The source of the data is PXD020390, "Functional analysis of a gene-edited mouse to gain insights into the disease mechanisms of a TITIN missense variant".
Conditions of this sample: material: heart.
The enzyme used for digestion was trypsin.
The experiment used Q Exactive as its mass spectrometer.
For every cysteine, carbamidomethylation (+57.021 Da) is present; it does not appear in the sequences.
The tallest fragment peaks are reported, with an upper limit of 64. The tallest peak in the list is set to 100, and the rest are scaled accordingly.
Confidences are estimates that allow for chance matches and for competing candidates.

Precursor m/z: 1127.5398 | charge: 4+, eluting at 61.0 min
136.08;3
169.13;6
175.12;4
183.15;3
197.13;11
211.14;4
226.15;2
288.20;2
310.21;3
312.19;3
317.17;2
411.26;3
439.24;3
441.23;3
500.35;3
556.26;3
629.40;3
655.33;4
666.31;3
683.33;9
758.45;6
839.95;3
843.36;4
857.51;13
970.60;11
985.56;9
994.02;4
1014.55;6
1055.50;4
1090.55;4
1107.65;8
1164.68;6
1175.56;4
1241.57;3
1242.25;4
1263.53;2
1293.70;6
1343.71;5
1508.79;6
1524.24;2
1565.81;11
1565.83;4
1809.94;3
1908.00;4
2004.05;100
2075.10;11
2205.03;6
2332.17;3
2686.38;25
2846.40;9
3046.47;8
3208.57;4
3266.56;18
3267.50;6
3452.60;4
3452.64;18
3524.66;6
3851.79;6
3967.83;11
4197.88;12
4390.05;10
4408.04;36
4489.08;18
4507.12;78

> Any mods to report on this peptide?
No modification to report.

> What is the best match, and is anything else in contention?
1. VPLTEDQSNAWGYAECPKEEQAPPMLGSQEGHLVEEVILR, 99%

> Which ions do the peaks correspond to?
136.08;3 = immonium Y
169.13;6 = a2
175.12;4 = y1
183.15;3 = int PL-CO
197.13;11 = b2
211.14;4 = int PL
226.15;2 = int PK
288.20;2 = y2
310.21;3 = b3
312.19;3 = int PLT
317.17;2 = unassigned
411.26;3 = b4
439.24;3 = int PPML
441.23;3 = int PLTE
500.35;3 = y4
556.26;3 = int PLTED
629.40;3 = y5
655.33;4 = b6
666.31;3 = unassigned
683.33;9 = int PKEEQA
758.45;6 = y6
839.95;3 = y15++
843.36;4 = unassigned
857.51;13 = y7
970.60;11 = y8
985.56;9 = unassigned
994.02;4 = y18-NH3++
1014.55;6 = unassigned
1055.50;4 = b10
1090.55;4 = unassigned
1107.65;8 = y9
1164.68;6 = y10
1175.56;4 = unassigned
1241.57;3 = b11
1242.25;4 = y33+++
1263.53;2 = unassigned
1293.70;6 = y11
1343.71;5 = y24++
1508.79;6 = y13
1524.24;2 = unassigned
1565.81;11 = unassigned
1565.83;4 = y14
1809.94;3 = y16
1908.00;4 = unassigned
2004.05;100 = y18
2075.10;11 = y19
2205.03;6 = unassigned
2332.17;3 = y21
2686.38;25 = y24
2846.40;9 = y25
3046.47;8 = y27
3208.57;4 = unassigned
3266.56;18 = y29
3267.50;6 = unassigned
3452.60;4 = unassigned
3452.64;18 = y30
3524.66;6 = unassigned
3851.79;6 = unassigned
3967.83;11 = y35
4197.88;12 = y37
4390.05;10 = y39-H2O
4408.04;36 = y39
4489.08;18 = unassigned
4507.12;78 = p

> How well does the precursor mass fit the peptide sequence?
The calculated m/z comes out at 1127.5441, for an error of -3.8 ppm.

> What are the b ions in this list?
b2, b3, b4, b6, b10 and b11.

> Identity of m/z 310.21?
The ion b3 accounts for m/z 310.21: the first 3 residues (VPL), charge 1+.